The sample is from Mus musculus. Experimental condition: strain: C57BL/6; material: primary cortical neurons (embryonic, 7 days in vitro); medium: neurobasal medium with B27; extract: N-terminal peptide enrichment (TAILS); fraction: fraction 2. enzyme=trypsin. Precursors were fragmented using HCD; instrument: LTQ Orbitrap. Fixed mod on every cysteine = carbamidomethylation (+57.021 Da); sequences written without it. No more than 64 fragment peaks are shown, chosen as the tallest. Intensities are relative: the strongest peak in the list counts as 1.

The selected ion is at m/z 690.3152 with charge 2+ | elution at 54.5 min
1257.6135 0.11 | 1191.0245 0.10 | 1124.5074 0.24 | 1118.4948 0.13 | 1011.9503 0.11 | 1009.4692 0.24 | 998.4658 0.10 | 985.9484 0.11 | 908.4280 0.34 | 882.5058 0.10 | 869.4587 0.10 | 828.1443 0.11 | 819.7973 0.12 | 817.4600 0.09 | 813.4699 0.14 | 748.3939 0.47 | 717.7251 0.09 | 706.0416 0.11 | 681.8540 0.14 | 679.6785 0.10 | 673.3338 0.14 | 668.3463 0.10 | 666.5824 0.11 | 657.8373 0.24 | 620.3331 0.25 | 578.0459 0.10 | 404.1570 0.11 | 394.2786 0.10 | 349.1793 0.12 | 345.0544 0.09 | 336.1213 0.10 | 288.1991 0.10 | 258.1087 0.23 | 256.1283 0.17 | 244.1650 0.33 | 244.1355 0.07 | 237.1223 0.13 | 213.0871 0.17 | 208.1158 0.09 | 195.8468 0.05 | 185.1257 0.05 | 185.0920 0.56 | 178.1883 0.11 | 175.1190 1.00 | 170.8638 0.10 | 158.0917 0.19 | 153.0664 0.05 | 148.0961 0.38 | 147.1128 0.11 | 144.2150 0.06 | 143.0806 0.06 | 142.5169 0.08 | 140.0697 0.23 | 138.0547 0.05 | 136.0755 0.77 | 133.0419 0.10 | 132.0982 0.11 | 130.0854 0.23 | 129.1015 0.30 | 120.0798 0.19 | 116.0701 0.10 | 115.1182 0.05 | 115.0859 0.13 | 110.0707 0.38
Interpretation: (+42.01)-AAADTCGAGTLSSR
Confidence in the match: confident, 99%
PTMs: acetylation on the N-terminus | Mass error: +0.8 ppm | Share of listed intensity explained: 36% | Bonds covered: 9 of 13 | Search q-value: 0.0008 | Protein: Elongator complex protein 4 (Elp4, Q9ER73) | Neutral mass: 1378.616 Da
Annotation:
175.12	y1
349.18	y3
620.33	y6
748.39	y8
908.43	y9
1009.47	y10
1124.51	y11
185.09	b2
256.13	b3
1118.49	b12
158.09	y1-NH3
244.14	y2-H2O
258.11	internal AAD
133.04	immonium C(cam)